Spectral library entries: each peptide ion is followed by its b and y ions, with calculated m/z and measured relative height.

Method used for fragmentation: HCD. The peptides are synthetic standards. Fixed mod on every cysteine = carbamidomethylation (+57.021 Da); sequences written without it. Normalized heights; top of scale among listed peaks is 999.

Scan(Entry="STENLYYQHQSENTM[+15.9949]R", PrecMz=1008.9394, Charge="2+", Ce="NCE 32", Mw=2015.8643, masses=np.array([1309.559, 545.257, 1018.437, 432.173, 1146.496, 1472.622, 881.378, 753.320, 655.283, 736.815, 189.087, 708.320, 1136.501, 850.378, 175.119, 509.722]), heights=np.array([999, 943, 943, 888, 684, 611, 592, 518, 370, 370, 351, 351, 314, 166, 148, 111]), label=["y10", "b5", "y8", "b4", "y9", "y11", "y7", "y6", "y10^2", "y11^2", "b2", "b6", "b9", "y13^2", "y1", "y8^2"])

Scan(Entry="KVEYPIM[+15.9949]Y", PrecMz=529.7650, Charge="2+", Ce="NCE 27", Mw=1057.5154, masses=np.array([730.413, 329.117, 520.277, 182.081, 539.253, 877.449, 309.168, 617.329, 439.228, 357.213, 365.710, 702.317, 228.171, 442.201]), heights=np.array([999, 549, 440, 380, 230, 230, 220, 210, 170, 80, 70, 60, 30, 20]), label=["b6", "y2", "b4", "y1", "y4", "b7", "b5^2", "b5", "b7^2", "b3", "b6^2", "y5", "b2", "y3"])

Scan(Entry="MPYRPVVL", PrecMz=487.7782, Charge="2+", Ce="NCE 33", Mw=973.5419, masses=np.array([843.509, 746.456, 744.386, 422.258, 132.102, 231.170, 372.697, 583.393, 548.265, 427.292, 323.163, 392.164, 229.101, 274.636]), heights=np.array([999, 380, 240, 210, 200, 90, 70, 70, 50, 30, 20, 20, 10, 10]), label=["y7", "y6", "b6", "y7^2", "y1", "y2", "b6^2", "y5", "b4", "y4", "b5^2", "b3", "b2", "b4^2"])

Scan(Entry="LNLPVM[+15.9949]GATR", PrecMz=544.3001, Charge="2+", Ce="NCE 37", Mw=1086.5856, masses=np.array([228.134, 747.382, 374.195, 684.375, 551.261, 404.225, 650.329, 175.119, 860.466, 341.218, 430.737, 276.167, 325.668, 347.204, 974.509]), heights=np.array([999, 470, 340, 250, 160, 130, 120, 50, 50, 40, 40, 20, 20, 10, 10]), label=["b2", "y7", "y7^2", "b6", "y5", "y4", "y6", "y1", "y8", "b3", "y8^2", "y2", "y6^2", "y3", "y9"])

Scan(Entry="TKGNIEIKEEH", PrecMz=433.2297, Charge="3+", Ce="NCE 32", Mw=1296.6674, masses=np.array([156.077, 542.257, 655.341, 784.384, 534.770, 328.174, 414.162, 285.119, 449.237, 401.214, 598.817, 514.298, 230.150, 506.259]), heights=np.array([999, 739, 609, 539, 390, 280, 280, 240, 230, 200, 170, 130, 100, 90]), label=["y1", "y4", "y5", "y6", "y9^2", "y5^2", "y3", "y2", "y7^2", "b4", "y10^2", "b5", "b2", "y8^2"])